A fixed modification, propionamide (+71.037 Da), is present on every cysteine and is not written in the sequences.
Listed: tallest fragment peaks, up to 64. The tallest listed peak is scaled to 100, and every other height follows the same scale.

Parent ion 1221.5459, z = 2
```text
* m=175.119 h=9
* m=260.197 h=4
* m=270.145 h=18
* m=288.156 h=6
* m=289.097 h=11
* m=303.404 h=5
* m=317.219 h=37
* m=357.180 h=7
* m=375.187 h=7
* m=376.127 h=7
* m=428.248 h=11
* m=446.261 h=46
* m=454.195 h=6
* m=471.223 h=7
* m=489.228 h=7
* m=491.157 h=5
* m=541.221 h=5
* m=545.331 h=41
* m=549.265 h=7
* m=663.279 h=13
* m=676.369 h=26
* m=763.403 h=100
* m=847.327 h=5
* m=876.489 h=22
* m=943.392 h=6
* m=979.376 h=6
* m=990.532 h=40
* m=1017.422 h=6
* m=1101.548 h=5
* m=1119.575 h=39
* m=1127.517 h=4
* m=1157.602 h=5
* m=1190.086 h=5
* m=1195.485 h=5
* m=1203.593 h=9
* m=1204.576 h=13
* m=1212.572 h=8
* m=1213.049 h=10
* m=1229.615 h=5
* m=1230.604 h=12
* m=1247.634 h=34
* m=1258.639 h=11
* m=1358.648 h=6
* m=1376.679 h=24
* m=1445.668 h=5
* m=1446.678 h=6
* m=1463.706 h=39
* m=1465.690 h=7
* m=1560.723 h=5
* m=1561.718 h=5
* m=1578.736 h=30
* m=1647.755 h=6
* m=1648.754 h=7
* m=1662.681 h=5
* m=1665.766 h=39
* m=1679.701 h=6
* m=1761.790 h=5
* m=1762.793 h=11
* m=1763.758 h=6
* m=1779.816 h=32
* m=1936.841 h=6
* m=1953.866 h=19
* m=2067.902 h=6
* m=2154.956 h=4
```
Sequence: SSLSNCNSDSEQENISMVEGLK, probability 0.99
Mods: only the fixed ones | Chemical formula: C96H160N28O42S2 | Monoisotopic mass: 2441.0686 Da | Error: +3.5 ppm | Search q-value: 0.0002 | Protein match: SHC SH2 domain-binding protein 1 (SHCBP1, Q8NEM2) | Location: 266-287 | Taxon: Homo sapiens
Labelled peaks:
ion	m/z
y7	763.403
y4	446.261
y5	545.331
y9	990.532
y10	1119.575
y15	1665.766
y13	1463.706
y3	317.219
y11	1247.634
y16	1779.816
y14	1578.736
y6	676.369
y12	1376.679
y8	876.489
y17	1953.866
b3-H2O	270.145
b6	663.279
y11-NH3	1230.604
internal NC	289.097
y4-H2O	428.248
y16-NH3	1762.793
b5-H2O	471.223
b4	375.187
internal SNC	376.127
b4-H2O	357.180
y15-NH3	1648.754
b5	489.228
y18	2067.902
b9	979.376
y15-H2O	1647.755
y17-NH3	1936.841
b15	1679.701
y13-NH3	1446.678
b3	288.156
b8-NH3	847.327
y16-H2O	1761.790
y11-H2O	1229.615
y14-NH3	1561.718
internal CNSD	491.157
y14-H2O	1560.723
y2	260.197

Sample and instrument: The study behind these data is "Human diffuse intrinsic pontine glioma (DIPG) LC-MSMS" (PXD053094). The origin of the sample is Homo sapiens. Sample conditions: material: anti-Flag immunoprecipitate from whole-cell lysate; extract: Flag affinity pull-down, SDS-PAGE gel bands. Cleaved with trypsin. Acquisition: HCD on Q Exactive HF.